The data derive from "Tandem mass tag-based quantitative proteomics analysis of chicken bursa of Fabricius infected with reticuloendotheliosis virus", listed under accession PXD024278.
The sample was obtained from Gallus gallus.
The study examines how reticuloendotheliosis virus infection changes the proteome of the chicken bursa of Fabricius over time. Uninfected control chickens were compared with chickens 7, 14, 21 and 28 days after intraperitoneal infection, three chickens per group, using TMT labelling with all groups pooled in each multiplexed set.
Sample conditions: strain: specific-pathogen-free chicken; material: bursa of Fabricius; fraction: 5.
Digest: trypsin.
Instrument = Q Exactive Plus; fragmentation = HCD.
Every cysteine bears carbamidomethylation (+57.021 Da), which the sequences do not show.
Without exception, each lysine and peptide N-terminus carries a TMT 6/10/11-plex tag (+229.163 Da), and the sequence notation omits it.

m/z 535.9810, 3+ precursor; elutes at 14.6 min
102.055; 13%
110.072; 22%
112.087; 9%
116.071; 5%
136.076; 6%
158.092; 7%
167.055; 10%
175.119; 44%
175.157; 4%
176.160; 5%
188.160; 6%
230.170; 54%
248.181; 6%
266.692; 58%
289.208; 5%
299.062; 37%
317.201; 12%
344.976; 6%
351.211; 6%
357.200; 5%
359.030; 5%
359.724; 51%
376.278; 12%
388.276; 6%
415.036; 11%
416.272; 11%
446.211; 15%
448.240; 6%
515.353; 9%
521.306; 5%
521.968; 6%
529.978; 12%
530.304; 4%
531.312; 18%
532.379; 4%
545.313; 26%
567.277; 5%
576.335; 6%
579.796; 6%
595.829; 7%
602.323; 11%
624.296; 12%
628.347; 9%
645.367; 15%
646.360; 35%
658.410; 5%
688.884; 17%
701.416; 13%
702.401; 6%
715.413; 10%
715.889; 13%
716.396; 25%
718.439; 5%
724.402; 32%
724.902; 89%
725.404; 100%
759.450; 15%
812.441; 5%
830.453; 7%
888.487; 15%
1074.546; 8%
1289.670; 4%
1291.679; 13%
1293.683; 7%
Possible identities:
1) SVETLEGEKR (very high)
Precursor error: +4.5 ppm; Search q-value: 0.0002; Source protein: Golgin B1 (GOLGB1, A0A8V0XQ47); Protein positions: 1765-1774; Measured neutral mass: 1604.921 Da
Matched peaks:
102.055; 13% immonium E
110.072; 22% unassigned
112.087; 9% immonium R-17
116.071; 5% unassigned
136.076; 6% unassigned
158.092; 7% y1-17
167.055; 10% unassigned
175.119; 44% y1
175.157; 4% unassigned
176.160; 5% unassigned
188.160; 6% unassigned
230.170; 54% whole tag
248.181; 6% unassigned
266.692; 58% y2(2+)
289.208; 5% a1
299.062; 37% unassigned
317.201; 12% b1
344.976; 6% unassigned
351.211; 6% y4-17(2+)
357.200; 5% unassigned
359.030; 5% unassigned
359.724; 51% y4(2+)
376.278; 12% unassigned
388.276; 6% a2
415.036; 11% unassigned
416.272; 11% b2
446.211; 15% unassigned
448.240; 6% unassigned
515.353; 9% y2-17
521.306; 5% unassigned
521.968; 6% unassigned
529.978; 12% prec-18(3+)
530.304; 4% prec-17(3+)
531.312; 18% y7(2+)
532.379; 4% y2
545.313; 26% b3
567.277; 5% unassigned
576.335; 6% unassigned
579.796; 6% unassigned
595.829; 7% y8(2+)
602.323; 11% unassigned
624.296; 12% unassigned
628.347; 9% b4-18
645.367; 15% y9(2+)
646.360; 35% b4
658.410; 5% unassigned
688.884; 17% unassigned
701.416; 13% y4-17
702.401; 6% unassigned
715.413; 10% unassigned
715.889; 13% unassigned
716.396; 25% unassigned
718.439; 5% y4
724.402; 32% unassigned
724.902; 89% unassigned
725.404; 100% unassigned
759.450; 15% b5
812.441; 5% unassigned
830.453; 7% y5-17
888.487; 15% b6
1074.546; 8% b8
1289.670; 4% unassigned
1291.679; 13% unassigned
1293.683; 7% unassigned